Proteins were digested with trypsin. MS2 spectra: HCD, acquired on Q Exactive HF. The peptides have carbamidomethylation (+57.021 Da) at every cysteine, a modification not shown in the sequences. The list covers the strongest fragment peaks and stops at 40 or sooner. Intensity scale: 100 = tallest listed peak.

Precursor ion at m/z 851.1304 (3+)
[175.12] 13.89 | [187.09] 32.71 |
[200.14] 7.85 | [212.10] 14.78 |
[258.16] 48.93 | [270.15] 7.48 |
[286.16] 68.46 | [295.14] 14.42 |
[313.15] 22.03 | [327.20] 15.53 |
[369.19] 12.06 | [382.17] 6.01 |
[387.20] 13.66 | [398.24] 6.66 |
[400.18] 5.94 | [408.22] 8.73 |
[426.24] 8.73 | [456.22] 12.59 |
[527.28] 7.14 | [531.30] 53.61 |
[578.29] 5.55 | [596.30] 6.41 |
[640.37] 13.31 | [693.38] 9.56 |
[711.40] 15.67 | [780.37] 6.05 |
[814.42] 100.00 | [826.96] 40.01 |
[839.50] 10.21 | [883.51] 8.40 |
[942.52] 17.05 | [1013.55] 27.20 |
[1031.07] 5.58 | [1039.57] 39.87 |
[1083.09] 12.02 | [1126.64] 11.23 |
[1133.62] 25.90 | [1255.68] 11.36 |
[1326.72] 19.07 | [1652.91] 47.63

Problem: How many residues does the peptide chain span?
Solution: 23 residues.

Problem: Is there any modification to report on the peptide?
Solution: Nope.

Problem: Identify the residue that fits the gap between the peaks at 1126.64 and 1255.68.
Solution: A difference of 129.04 is observed; it matches glutamate (E), residue mass 129.04.

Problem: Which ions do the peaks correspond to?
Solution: 175.12 y1; 531.30 y4; 814.42 y7; 942.52 y8; 1013.55 y9; 1126.64 y10; 1255.68 y11; 1326.72 y12; 1652.91 y15; 826.96 y15++; 883.51 y16++; 1039.57 y19++; 1083.09 y20++; 1133.62 y21++; 286.16 b2; 387.20 b3; 369.19 b3-H2O; 456.22 b4-H2O; 258.16 a2; 200.14 internal-KA; 212.10 internal-PN; 295.14 internal-PNT-H2O; 313.15 internal-PNT; 327.20 internal-PTK; 400.18 internal-TSPN; 426.24 internal-PNTL; 527.28 internal-PTKAE; 640.37 internal-PTKAEI

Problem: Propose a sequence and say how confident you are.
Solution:
  VWTSPNTLPTKAEIAKPADWVAR | 99%

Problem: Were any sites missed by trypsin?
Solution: 1; cleavage was missed after K11.

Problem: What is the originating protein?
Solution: Zinc-dependent metalloprotease (OGH68_20405, A0ABY6I997), residues 353 to 375.

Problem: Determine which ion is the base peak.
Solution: The peak at m/z 814.42 is y7: the last 7 residues (PADWVAR), charge 1+.

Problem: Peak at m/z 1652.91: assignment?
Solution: The signal at m/z 1652.91 is annotated y15: the last 15 residues (PTKAEIAKPADWVAR), charge 1+.